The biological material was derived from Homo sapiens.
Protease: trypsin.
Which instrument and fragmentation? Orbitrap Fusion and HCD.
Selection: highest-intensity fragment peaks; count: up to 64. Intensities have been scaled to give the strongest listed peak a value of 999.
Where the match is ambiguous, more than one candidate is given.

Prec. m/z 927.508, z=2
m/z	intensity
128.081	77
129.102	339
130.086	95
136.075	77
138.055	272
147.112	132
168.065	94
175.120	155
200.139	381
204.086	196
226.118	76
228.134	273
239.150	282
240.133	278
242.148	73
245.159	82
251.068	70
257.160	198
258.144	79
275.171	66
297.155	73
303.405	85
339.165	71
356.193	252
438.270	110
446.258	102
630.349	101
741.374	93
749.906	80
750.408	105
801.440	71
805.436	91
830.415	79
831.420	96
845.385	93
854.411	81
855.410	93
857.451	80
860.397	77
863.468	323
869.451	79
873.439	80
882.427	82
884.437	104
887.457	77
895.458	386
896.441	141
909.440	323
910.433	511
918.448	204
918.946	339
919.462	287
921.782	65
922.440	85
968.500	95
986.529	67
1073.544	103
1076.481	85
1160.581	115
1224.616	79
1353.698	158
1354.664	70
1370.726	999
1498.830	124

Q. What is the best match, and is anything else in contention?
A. NIQKPLSSVQENIQQK
Certainty: 0.99

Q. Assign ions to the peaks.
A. y1-H2O (129.102), y1-NH3 (130.086), y1 (147.112), a2 (200.139), b2 (228.134), y2-H2O (257.160), y2-NH3 (258.144), y2 (275.171), b3-NH3 (339.165), b3 (356.193), y5 (630.349), y6-H2O (741.374), y13++ (749.906), y13++ isotope (750.408), y14-NH3++ (805.436), y7-H2O (869.451), y7 (887.457), y8-H2O (968.500), y8 (986.529), y9 (1073.544), y10 (1160.581), y12-NH3 (1353.698), y12 (1370.726), y13 (1498.830)

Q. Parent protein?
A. Kinesin-like protein KIF11 (KIF11, P52732), residues 742 to 757.

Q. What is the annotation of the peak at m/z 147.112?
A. The signal at m/z 147.112 is annotated y1: the last residue (K), charge 1+.

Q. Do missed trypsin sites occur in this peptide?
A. No missed cleavages.